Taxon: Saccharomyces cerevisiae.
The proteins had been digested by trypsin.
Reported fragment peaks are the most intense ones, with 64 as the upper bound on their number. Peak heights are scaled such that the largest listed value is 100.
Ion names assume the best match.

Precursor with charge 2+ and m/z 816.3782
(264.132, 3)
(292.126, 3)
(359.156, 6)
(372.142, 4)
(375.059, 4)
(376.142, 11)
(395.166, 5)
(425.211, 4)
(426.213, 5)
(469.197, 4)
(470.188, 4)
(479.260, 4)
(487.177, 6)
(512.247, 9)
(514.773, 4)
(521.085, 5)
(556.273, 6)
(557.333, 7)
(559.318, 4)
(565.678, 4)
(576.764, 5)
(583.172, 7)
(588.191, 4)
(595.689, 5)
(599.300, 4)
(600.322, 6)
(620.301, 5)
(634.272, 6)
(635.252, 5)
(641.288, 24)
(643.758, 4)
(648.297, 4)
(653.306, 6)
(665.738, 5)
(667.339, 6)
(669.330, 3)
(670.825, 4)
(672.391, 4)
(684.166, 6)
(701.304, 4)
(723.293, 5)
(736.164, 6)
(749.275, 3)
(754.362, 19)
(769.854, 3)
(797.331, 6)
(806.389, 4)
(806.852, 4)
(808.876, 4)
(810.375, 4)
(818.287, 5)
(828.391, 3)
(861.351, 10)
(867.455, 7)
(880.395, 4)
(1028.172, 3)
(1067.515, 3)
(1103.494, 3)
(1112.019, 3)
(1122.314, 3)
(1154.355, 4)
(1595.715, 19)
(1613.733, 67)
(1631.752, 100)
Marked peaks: a2 at 264.132 | b2 at 292.126 | internal TEQ at 359.156 | b3-NH3 at 376.142 | y3 at 425.211 | y4 at 512.247 | y10(2+) at 620.301 | y5 at 641.288 | y11(2+) at 670.825 | y6 at 754.362 | b7-NH3 at 861.351 | y7 at 867.455 | b9-NH3 at 1103.494 | precursor at 1631.752
Peptide call: QYTEQDIIESYSR [99%]
Mods: none; Chemical formula: C70H106N18O27; Theoretical neutral mass: 1630.7475 Da; Error: -3.5 ppm; Matched intensity: 41%; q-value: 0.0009; From protein: Chromatin modification-related protein EAF1 (EAF1, Q06337); Neutral mass: 1630.742 Da